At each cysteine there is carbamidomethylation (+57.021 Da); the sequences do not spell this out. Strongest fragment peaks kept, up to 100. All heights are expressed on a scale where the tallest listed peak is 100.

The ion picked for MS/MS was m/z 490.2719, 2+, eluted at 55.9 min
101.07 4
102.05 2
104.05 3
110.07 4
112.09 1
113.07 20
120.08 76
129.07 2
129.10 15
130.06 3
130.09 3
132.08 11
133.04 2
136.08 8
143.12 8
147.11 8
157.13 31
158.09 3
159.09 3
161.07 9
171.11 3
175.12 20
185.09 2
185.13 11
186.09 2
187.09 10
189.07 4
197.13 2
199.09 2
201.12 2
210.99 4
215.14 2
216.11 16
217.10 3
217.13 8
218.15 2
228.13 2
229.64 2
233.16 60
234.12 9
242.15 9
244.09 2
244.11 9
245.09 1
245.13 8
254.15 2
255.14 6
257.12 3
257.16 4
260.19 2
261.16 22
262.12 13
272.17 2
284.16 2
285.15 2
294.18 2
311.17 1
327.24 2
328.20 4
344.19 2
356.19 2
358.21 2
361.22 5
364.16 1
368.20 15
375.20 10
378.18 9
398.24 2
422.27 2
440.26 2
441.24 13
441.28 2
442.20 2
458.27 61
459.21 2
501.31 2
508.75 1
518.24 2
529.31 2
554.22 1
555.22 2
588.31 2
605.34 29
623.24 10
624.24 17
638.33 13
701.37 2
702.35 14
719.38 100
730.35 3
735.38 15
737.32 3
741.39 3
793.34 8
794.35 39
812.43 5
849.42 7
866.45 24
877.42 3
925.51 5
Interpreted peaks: 175.12 (y1 +R), 361.22 (y3 +SV), 458.27 (y4 +P), 229.64 (y4++), 605.34 (y5 +F), 719.38 (y6 +N), 866.45 (y7 +F), 261.16 (b2 +LF), 375.20 (b3 +N), 158.09 (y1-NH3), 257.16 (y2-NH3), 344.19 (y3-NH3), 440.26 (y4-H2O), 441.24 (y4-NH3), 588.31 (y5-NH3), 701.37 (y6-H2O), 702.35 (y6-NH3), 849.42 (y7-NH3), 233.16 (a2), 185.09 (internal-PS), 217.13 (internal-FP-CO), 234.12 (internal-FN-CO), 245.13 (internal-FP), 262.12 (internal-FN), 284.16 (internal-PSV), 112.09 (imm(R-NH3)), 120.08 (imm(F))
Likeliest peptide: LFNFPSVR
Assignment confidence: 99%
Other contenders: none
Mods: none
Theoretical neutral mass: 978.5287 Da
Mass error: +0.6 ppm
Share of listed intensity explained: 55%
Bonds covered: 6 of 7
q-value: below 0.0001
Protein match: Echinoderm microtubule-associated protein-like 6 (LOC116305603, A0A6P8IWD2)
Protein positions: 544-551
Observed mass: 978.529 Da
Order not shown by the fragments: S6-V7
Probable second peptide in the scan: GMAGAGVLAGFDKFK (3+), giving 147.11 (y1), 189.07 (b2), 294.18 (y2), 422.27 (y3), 741.39 (y6), 812.43 (y7), 925.51 (y8)

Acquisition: Derived from Actinia fragacea. The sample: material: nematocysts; extract: SDT buffer protein extract, trypsin digest. The protein sample was treated with trypsin for digestion. Spectra were acquired on Q Exactive HF.